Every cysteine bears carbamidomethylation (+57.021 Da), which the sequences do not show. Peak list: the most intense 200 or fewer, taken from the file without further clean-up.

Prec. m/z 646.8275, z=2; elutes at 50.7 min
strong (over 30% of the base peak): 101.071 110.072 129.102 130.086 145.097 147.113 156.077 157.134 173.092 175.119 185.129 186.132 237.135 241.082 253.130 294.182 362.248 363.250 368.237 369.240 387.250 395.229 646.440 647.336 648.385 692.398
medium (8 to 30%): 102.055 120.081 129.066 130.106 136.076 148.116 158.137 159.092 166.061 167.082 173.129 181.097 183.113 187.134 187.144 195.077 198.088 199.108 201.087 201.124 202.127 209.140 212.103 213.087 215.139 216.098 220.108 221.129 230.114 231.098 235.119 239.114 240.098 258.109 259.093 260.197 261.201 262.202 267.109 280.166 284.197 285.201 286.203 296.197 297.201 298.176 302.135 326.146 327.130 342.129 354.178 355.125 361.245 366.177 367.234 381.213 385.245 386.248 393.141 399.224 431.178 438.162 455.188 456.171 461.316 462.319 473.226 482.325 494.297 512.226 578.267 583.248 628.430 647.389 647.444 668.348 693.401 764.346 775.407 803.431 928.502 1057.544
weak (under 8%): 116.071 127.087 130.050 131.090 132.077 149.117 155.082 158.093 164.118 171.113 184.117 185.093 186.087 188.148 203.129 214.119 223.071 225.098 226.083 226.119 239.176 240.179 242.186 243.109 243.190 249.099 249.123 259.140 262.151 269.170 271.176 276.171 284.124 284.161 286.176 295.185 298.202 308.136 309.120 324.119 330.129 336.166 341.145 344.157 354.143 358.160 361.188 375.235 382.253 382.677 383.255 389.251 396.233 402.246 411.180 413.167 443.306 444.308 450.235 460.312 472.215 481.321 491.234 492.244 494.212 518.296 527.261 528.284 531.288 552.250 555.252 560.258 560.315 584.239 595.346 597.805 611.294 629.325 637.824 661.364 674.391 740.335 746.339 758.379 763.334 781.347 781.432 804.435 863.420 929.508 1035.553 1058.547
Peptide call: QETNQPTVTFK
Confidence: 0.99
Molecular formula: C56H89N15O20 | Error: -0.3 ppm | Backbone bonds with an ion: 7 of 10 | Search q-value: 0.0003
Assignments: {"101.071": "a1", "102.055": "imm E", "120.081": "imm F", "129.102": "y1-H2O", "130.086": "y1-NH3", "130.106": "y1-H2O isotope", "131.090": "y1-NH3 isotope", "147.113": "y1", "148.116": "y1 isotope", "230.114": "a2", "240.098": "b2-H2O", "241.082": "b2-NH3", "258.109": "b2", "276.171": "y2-H2O", "294.182": "y2", "295.185": "y2 isotope", "298.176": "y5++", "326.146": "int(TNQ-H2O)", "341.145": "b3-H2O", "342.129": "b3-NH3", "344.157": "int(TNQ)", "395.229": "y3", "396.233": "y3 isotope", "399.224": "int(PTVT)", "455.188": "b4-H2O", "456.171": "b4-NH3", "494.297": "y4", "583.248": "b5-H2O", "595.346": "y5", "637.824": "precursor-H2O++", "674.391": "y6-H2O", "692.398": "y6", "693.401": "y6 isotope", "781.347": "b7-H2O", "803.431": "y7-NH3", "804.435": "y7-NH3 isotope", "1035.553": "y9"}

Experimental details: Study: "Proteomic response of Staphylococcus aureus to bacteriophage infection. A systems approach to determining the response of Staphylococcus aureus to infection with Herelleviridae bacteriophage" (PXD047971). Sampled organism(s): Staphylococcus aureus. Digestion protease: trypsin. The experiment used Q Exactive HF as its mass spectrometer.